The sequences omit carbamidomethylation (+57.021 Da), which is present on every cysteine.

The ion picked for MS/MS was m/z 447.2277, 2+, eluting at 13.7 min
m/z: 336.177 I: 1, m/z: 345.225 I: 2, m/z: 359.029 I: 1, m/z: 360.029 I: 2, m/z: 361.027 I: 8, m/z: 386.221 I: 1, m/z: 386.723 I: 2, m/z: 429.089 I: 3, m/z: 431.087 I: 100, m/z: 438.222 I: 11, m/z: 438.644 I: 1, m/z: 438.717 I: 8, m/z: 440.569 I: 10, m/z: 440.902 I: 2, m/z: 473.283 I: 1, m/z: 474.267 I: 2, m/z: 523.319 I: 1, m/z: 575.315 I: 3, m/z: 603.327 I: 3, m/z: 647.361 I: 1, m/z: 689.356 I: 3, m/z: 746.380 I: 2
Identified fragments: y6-H2O^2 = 336.177, y3 = 345.225, prec-H2O^2 = 438.222, prec-NH3^2 = 438.717, y4 = 474.267, y5 = 575.315, y6 = 689.356, y7 = 746.380
Sequences that fit: {"FGNTEAVR": 0.99}
Error: +0.6 ppm

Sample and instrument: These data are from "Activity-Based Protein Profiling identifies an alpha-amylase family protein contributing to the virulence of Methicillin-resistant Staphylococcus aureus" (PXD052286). The sample is from Staphylococcus aureus. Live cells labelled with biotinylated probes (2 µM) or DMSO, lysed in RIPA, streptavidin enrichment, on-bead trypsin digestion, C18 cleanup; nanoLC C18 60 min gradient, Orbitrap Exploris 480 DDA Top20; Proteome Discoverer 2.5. Proteins were cut into peptides with trypsin. The fragmentation method was CID.